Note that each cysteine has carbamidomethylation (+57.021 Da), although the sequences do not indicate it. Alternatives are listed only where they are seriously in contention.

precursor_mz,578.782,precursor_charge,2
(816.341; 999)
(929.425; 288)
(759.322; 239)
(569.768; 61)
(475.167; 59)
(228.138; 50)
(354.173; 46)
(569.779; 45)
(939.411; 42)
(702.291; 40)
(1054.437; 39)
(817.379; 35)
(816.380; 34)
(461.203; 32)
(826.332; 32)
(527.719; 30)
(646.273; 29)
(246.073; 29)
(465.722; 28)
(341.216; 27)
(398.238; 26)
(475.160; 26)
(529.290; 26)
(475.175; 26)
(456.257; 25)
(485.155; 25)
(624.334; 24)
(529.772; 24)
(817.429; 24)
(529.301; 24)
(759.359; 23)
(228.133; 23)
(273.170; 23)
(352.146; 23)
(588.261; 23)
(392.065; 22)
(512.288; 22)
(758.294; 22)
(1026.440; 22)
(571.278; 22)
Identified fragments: [(475.167, "y3"), (588.261, "y4"), (702.291, "y6"), (759.322, "y7"), (816.341, "y8"), (929.425, "y9"), (228.133, "b2"), (341.216, "b3"), (398.238, "b4"), (512.288, "b6"), (1026.440, "y10-NH3"), (569.779, "precursor-H2O 2+")]
Proposed sequence: LNIGGGGLGY[+79.9663]R (0.99)
Bonds covered: 7 of 10
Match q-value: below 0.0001
Protein: ATP-dependent RNA helicase DDX42 (DDX42, Q86XP3)
Position in protein: 651-661
Organism: Homo sapiens
Observed mass: 1155.549 Da
Order taken from the database: L1-N2, G9-R11

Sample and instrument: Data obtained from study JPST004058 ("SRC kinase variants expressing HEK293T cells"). The origin of the sample is Homo sapiens. Sample details: strain: HEK293T; material: cell lysate; extract: TiO2 phosphopeptide enrichment. Proteins were proteolysed with trypsin.